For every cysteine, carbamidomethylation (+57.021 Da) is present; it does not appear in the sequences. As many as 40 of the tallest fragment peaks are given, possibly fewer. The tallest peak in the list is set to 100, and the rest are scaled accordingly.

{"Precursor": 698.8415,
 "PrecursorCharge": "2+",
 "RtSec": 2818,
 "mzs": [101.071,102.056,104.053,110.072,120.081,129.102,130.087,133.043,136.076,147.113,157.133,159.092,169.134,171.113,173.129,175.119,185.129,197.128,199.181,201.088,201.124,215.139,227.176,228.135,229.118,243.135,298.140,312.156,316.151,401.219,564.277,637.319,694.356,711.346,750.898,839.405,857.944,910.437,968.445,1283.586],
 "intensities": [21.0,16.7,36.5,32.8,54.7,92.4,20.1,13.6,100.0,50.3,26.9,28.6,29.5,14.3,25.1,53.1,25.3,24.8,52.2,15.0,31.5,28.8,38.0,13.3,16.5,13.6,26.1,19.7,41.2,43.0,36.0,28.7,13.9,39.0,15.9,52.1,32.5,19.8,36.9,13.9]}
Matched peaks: 175.119 is y1, 401.219 is y3, 564.277 is y4, 711.346 is y5, 839.405 is y6, 968.445 is y7, 1283.586 is y10, 201.124 is b2, 316.151 is b3, 298.140 is b3-H2O, 173.129 is a2, 215.139 is int. LE-CO, 229.118 is int. DL, 243.135 is int. LE, 101.071 is Imm-Q, 102.056 is Imm-E, 120.081 is Imm-F, 136.076 is Imm-Y
Interpretation: LSDLEQFYPER
Estimated probability: 99%
Runners-up: n/a
Modifications: none
Elemental formula: C63H93N15O21
Theoretical neutral mass: 1395.6670 Da
Error: +1.0 ppm
Share of listed intensity explained: 50%
Cleavages seen: 9 of 10
Order not shown by the fragments: P9-E10

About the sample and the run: Digestion protease: trypsin.